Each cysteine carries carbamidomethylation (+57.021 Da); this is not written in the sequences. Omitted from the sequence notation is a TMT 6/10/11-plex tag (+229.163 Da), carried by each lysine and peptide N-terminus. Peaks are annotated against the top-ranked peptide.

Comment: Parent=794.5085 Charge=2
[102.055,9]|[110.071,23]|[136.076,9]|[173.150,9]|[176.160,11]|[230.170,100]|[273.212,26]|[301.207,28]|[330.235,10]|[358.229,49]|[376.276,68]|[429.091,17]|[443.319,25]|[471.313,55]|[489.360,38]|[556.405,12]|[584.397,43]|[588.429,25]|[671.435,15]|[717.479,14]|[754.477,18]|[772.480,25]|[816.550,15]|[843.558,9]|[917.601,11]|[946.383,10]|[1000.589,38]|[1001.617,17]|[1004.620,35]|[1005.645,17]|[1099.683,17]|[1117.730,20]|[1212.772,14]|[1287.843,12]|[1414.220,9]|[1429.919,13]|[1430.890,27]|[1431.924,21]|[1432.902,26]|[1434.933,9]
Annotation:
  376.276 y1+
  489.360 y2+
  588.429 y3+
  717.479 y4+
  1004.620 y7+
  301.207 b1+
  358.229 b2+
  471.313 b3+
  584.397 b4+
  671.435 b5+
  772.480 b6+
  1000.589 b8+
  1099.683 y8-H2O+
  1212.772 y9-H2O+
  273.212 a1+
  330.235 a2+
  443.319 a3+
  556.405 a4+
  102.055 imm(E)
  230.170 cleaved tag
Possible sequences:
1. AGIISTVEVLK (99%)
Mods: only the fixed ones
Elemental formula: C67[13C]8H132N14[15N]2O20
Theoretical neutral mass: 1587.0013 Da
Share of listed intensity explained: 68%
Bonds covered: 10 of 10
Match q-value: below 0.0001
Taxon: Rattus norvegicus
Precursor neutral mass: 1587.002 Da
Order not fixed by the main ion series: none

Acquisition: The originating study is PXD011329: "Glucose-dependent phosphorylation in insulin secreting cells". Sampled organism(s): Rattus norvegicus. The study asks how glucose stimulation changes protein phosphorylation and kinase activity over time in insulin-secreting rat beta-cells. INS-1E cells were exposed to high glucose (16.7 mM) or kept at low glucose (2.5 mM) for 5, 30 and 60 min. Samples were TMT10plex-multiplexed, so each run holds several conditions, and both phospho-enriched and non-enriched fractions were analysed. Recorded for this sample: strain: INS-1E; material: cell lysate; medium: Krebs-Ringer bicarbonate HEPES buffer; multiplexed conditions: high glucose 16.7 mM and low glucose 2.5 mM at 5, 30 and 60 min. Digestion was done with trypsin. The data come from LTQ Orbitrap Elite.